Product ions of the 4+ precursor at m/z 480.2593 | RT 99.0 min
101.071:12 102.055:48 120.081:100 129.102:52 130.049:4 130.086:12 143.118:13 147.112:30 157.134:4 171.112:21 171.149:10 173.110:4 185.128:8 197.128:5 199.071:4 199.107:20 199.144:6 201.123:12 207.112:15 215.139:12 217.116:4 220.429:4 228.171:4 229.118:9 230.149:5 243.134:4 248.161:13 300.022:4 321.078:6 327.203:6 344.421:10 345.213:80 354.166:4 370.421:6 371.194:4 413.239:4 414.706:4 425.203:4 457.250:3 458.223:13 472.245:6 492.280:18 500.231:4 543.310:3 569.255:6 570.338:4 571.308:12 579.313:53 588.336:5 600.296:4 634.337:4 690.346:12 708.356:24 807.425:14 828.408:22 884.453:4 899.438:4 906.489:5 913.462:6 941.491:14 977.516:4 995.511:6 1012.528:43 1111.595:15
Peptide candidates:
#1 VKDDLQELAVVESFPTK - confident
Formula: C86H140N20O29; Theoretical neutral mass: 1917.0095 Da; Error: -0.7 ppm; Intensity explained: 86%; Cleavages seen: 13 of 16; Protein match: Translation initiation factor IF-3 (infC, P0A709); Order not fixed by the main ion series: V1-K2, Q6-E7
Identified fragments: 101.071 [immonium Q], 102.055 [immonium E], 120.081 [immonium F], 129.102 [y1-H2O], 130.086 [y1-NH3], 143.118 [internal AV-CO], 147.112 [y1], 157.134 [internal LA-CO], 171.112 [internal AV], 171.149 [internal VV-CO], 173.110 [y3²⁺], 185.128 [internal LA], 199.107 [internal PT], 199.144 [internal VV], 201.123 [internal DL-CO], 215.139 [internal EL-CO], 228.171 [b2], 229.118 [internal DL], 230.149 [y2-H2O], 243.134 [internal EL], 248.161 [y2], 327.203 [y3-H2O], 345.213 [y3], 371.194 [internal LQE], 413.239 [internal ELAV], 414.706 [b7²⁺], 458.223 [b4], 492.280 [y4], 543.310 [a5], 571.308 [b5], 579.313 [y5], 690.346 [y6-H2O], 708.356 [y6], 807.425 [y7], 828.408 [b7], 906.489 [y8], 941.491 [b8], 995.511 [b9-NH3], 1012.528 [b9], 1111.595 [b10]

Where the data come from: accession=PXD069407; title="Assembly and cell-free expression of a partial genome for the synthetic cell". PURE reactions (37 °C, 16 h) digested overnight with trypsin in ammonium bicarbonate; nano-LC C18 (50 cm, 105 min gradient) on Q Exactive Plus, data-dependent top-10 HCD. Conditions of this sample: material: cell-free expression reaction (PURE system); time: 16 h at 37 °C; extract: tryptic digest. Proteins were subjected to digestion with trypsin.